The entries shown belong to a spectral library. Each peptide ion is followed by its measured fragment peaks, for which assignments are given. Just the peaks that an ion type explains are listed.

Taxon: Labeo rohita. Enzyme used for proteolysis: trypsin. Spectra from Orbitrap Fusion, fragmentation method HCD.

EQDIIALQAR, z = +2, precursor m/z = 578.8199
101.070	8 "Q immonium"
102.054	9 "a1"
158.091	5 "y1-17"
175.117	28 "y1"
240.096	33 "b2-18"
246.154	8 "y2"
258.106	8 "b2"
355.122	55 "b3-18"
373.133	13 "b3"
374.212	15 "y3"
468.207	15 "b4-18"
486.212	5 "b4"
487.296	21 "y4"
558.332	82 "y5"
581.288	7 "b5-18"
671.416	100 "y6"
784.495	21 "y7"
899.527	59 "y8"
Confidence: 99%

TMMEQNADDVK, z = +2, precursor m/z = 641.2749
102.054	11 "E immonium"
104.052	16 "M immonium"
129.101	36 "y1-18"
147.111	37 "y1"
205.099	100 "a2"
233.093	85 "b2"
246.179	19 "y2"
772.339	21 "y7-17"
789.369	26 "y7"
918.406	60 "y8"
1049.440	78 "y9"
Confidence: 99%

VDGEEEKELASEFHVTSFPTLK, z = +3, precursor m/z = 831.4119
102.054	9 "E immonium"
110.070	76 "H immonium"
120.079	42 "F immonium"
129.101	49 "y1-18"
130.085	24 "y1-17"
147.111	58 "y1"
187.070	15 "int. GE"
187.105	13 "a2"
215.101	24 "b2"
237.132	8 "int. HV"
260.194	35 "y2"
272.122	18 "b3"
285.131	13 "int. FH"
302.097	11 "int. DGE"
373.167	10 "a4"
401.163	14 "b4"
431.140	11 "int. DGEE"
440.286	11 "y4-18"
458.294	57 "y4"
515.286	53 "y9^2"
588.820	20 "y10^2"
605.363	14 "y5"
692.385	22 "y6"
696.853	12 "y12^2"
732.374	9 "y13^2"
732.872	10 "y13^2 isotope"
760.041	38 "y20^3"
760.375	75 "y20^3 isotope"
788.914	16 "y14^2"
793.439	100 "y7"
798.382	41 "y21^3"
800.855	41 "b14^2"
801.356	45 "b14^2 isotope"
825.401	28 "precursor-18^3"
825.735	52 "precursor-17^3"
844.426	11 "y15-18^2"
850.382	23 "b15^2"
850.886	27 "b15^2 isotope"
853.437	21 "y15^2"
892.506	84 "y8"
900.912	15 "b16^2"
916.387	18 "b8"
935.417	14 "b17-18^2"
944.427	13 "b17^2"
982.003	10 "y17^2"
982.498	19 "y17^2 isotope"
1008.956	13 "b18-18^2"
1017.960	8 "b18^2"
1046.526	19 "y18^2"
1100.499	13 "b10"
1101.499	13 "b10 isotope"
1108.000	17 "b20-18^2"
1139.552	23 "y20^2"
1176.622	11 "y10"
1187.524	9 "b11"
1316.574	19 "b12"
1463.650	27 "b13"
Confidence: 99%

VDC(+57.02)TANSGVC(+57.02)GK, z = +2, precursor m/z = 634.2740
129.101	11 "y1-18"
133.042	52 "C(cam) immonium"
147.112	6 "y1"
187.106	32 "a2"
204.133	37 "y2"
215.101	42 "b2"
315.110	8 "int. C(+57.02)TA-18"
333.122	7 "int. C(+57.02)TA"
346.153	6 "y3-18"
347.137	9 "a3"
359.099	8 "int. DC(+57.02)T-18"
364.162	84 "y3"
375.130	24 "b3"
377.109	6 "int. DC(+57.02)T"
438.200	14 "y9-18^2"
463.230	15 "y4"
518.213	9 "y10-18^2"
518.713	9 "y10-17^2"
520.251	38 "y5"
527.222	20 "y10^2"
607.281	51 "y6"
704.296	16 "y7-17"
721.323	81 "y7"
775.332	10 "y8-17"
792.359	100 "y8"
875.391	5 "y9-18"
876.384	9 "y9-17"
893.405	75 "y9"
1036.406	6 "y10-17"
1053.432	41 "y10"
1168.458	37 "y11"
Confidence: 99%